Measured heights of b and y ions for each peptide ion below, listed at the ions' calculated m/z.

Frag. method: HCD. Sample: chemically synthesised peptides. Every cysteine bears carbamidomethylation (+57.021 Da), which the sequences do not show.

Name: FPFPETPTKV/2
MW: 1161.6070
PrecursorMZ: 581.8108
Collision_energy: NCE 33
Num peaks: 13
118.086 6 y1
245.128 77 b2
246.181 19 y2
386.216 21 y7++
392.197 17 b3
444.282 37 y4
459.750 9 y8++
545.329 20 y5
719.340 10 b6
771.425 100 y7
917.440 7 b8
918.493 34 y8
1015.546 6 y9

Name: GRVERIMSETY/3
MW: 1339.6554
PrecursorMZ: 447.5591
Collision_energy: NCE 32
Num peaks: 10
182.081 72 y1
214.130 5 b2
283.129 9 y2
299.675 12 b5++
356.217 3 b6++
421.737 11 b7++
442.241 5 b4
465.253 25 b8++
529.774 100 b9++
580.298 26 b10++

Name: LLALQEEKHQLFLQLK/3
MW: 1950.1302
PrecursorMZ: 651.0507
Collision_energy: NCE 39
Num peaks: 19
147.113 53 y1
227.175 100 b2
260.197 39 y2
298.213 38 b3
388.255 18 y3
501.340 19 y4
513.808 10 y8++
648.408 24 y5
706.898 4 y11++
761.492 21 y6
770.928 3 y12++
827.470 13 y13++
846.478 17 b14++
862.988 11 y14++
889.551 17 y7
919.530 3 y15++
1026.609 32 y8
1283.747 7 y10
1412.790 10 y11

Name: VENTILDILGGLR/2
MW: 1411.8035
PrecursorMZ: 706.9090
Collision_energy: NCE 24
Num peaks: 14
229.118 23 b2
343.161 10 b3
345.224 9 y3
402.246 27 y4
444.209 22 b4
515.330 19 y5
557.293 23 b5
628.414 10 y6
657.375 6 y12++
743.441 43 y7
856.525 100 y8
969.609 30 y9
1070.657 14 y10
1184.700 34 y11

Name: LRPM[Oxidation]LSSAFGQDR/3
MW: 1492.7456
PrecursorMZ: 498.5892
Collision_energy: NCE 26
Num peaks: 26
175.119 8 y1
238.117 1 y4++
257.644 10 b4++
270.192 11 b2
290.146 4 y2
311.651 29 y5++
314.186 14 b5++
347.169 3 y6++
357.702 29 b6++
401.218 5 b7++
418.204 11 y3
436.737 10 b8++
475.226 100 y4
510.271 7 b9++
514.281 27 b4
612.788 3 y11++
622.294 99 y5
627.365 29 b5
693.331 26 y6
714.397 13 b6
780.363 48 y7
801.429 19 b7
867.396 10 y8
872.466 39 b8
980.480 1 y9
1019.534 1 b9

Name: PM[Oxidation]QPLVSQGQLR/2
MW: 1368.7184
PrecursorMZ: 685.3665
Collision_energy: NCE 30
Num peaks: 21
175.119 3 y1
245.095 46 b2
288.203 1 y2
373.154 36 b3
416.262 1 y3
470.207 1 b4
473.283 5 y4
499.293 7 y9++
563.322 2 y10++
583.291 3 b5
601.342 5 y5
636.840 3 y11++
682.359 5 b6
688.374 31 y6
769.391 1 b7
787.442 13 y7
897.450 1 b8
900.526 7 y8
997.579 100 y9
1125.637 34 y10
1272.673 1 y11

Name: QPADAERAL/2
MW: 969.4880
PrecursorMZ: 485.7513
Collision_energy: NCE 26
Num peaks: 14
132.102 13 y1
203.139 9 y2
226.119 2 b2
297.156 3 b3
337.677 3 y6++
359.240 34 y3
373.196 14 y7++
420.204 17 b8++
421.722 18 y8++
488.283 66 y4
559.320 100 y5
674.347 62 y6
745.384 92 y7
842.437 5 y8

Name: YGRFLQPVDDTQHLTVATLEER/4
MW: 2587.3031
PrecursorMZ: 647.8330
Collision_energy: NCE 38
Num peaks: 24
175.119 42 y1
221.092 5 b2
304.162 23 y2
377.193 13 b3
433.204 12 y3
524.262 9 b4
546.288 13 y4
637.346 22 b5
647.336 100 y5
647.999 6 b17+++
718.373 24 y6
756.886 6 y13++
765.404 44 b6
779.376 8 b13++
805.404 6 b21+++
814.400 14 y14++
817.441 17 y7
863.934 7 y15++
886.442 6 b15++
912.460 13 y16++
918.489 54 y8
1031.573 28 y9
1168.632 17 y10
1296.691 7 y11

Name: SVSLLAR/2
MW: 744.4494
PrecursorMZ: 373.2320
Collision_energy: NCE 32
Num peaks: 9
175.119 17 y1
187.108 14 b2
236.666 1 y4++
246.156 6 y2
274.140 2 b3
359.240 15 y3
472.324 9 y4
559.356 100 y5
658.425 1 y6